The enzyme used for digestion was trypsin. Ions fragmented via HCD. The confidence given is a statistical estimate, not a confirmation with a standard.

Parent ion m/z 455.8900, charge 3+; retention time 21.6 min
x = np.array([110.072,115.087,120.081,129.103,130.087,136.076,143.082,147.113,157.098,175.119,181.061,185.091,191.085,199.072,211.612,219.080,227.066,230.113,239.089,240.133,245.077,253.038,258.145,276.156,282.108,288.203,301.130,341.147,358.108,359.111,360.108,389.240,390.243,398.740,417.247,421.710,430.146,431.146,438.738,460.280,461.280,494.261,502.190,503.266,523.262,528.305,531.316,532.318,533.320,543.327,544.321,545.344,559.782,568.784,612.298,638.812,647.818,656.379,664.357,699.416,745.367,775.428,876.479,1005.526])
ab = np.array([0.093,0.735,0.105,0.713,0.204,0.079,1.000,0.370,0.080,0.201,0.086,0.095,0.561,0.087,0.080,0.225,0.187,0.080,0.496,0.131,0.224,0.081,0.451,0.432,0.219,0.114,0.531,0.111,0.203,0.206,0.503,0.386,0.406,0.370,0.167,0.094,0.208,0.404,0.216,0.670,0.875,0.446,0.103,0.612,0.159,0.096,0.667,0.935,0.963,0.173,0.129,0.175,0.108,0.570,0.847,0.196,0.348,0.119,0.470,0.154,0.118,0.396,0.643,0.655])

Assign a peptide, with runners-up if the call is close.
AASMETTEKLER [fairly confident]

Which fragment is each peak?
175.119 y1, 417.247 y3, 545.344 y4, 775.428 y6, 876.479 y7, 438.738 y7^2+, 1005.526 y8, 503.266 y8^2+, 568.784 y9^2+, 612.298 y10^2+, 647.818 y11^2+, 143.082 b2, 230.113 b3, 656.379 y5-18, 494.261 y8-18^2+, 559.782 y9-18^2+, 638.812 y11-18^2+, 115.087 a2